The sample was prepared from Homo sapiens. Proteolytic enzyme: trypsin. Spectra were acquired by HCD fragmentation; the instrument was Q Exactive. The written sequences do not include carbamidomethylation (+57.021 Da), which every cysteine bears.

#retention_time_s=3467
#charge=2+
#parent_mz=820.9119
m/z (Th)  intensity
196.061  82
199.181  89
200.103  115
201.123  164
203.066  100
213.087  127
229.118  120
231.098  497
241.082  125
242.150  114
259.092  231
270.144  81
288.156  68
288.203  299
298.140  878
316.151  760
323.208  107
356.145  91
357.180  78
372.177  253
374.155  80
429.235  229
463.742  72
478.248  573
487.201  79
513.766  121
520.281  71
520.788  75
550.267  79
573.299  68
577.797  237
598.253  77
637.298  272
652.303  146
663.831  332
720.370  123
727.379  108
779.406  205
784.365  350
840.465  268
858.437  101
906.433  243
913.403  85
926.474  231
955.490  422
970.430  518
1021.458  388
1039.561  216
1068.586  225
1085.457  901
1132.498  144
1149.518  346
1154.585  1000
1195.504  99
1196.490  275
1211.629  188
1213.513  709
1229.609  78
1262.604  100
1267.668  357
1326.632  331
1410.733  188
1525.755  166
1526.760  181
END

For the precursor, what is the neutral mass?
Neutral mass: 1639.809 Da; formula: (m/z − 1.00728) × 2.

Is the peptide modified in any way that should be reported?
Yes, record methylation on E13.

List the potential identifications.
1. GAAPPKQEFLDIE[Methyl]DP (probable)

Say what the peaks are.
200.10 b_3 | 213.09 y_2-H2O | 231.10 y_2 | 323.21 internal PPK | 356.15 y_3-H2O | 372.18 internal DIE[Methyl] | 374.16 y_3 | 463.74 b_9^2 | 487.20 internal DIE[Methyl]D | 520.28 b_10^2 | 520.79 b_10^2 13C | 577.80 b_11^2 | 663.83 y_11-H2O^2 | 727.38 internal PPKQEF | 779.41 b_8 | 926.47 b_9 | 1039.56 b_10 | 1154.59 b_11 | 1229.61 y_10-H2O | 1267.67 b_12 | 1410.73 b_13 | 1525.76 b_14 | 1526.76 b_14 13C

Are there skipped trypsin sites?
Cleavage did not occur after K6; the total is 1.

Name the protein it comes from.
Metalloproteinase inhibitor 2 (TIMP2, P16035), residues 206 to 220.

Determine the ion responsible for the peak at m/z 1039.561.
You are looking at b_10 at m/z 1039.561, which corresponds to the first 10 residues (GAAPPKQEFL), charge 1+.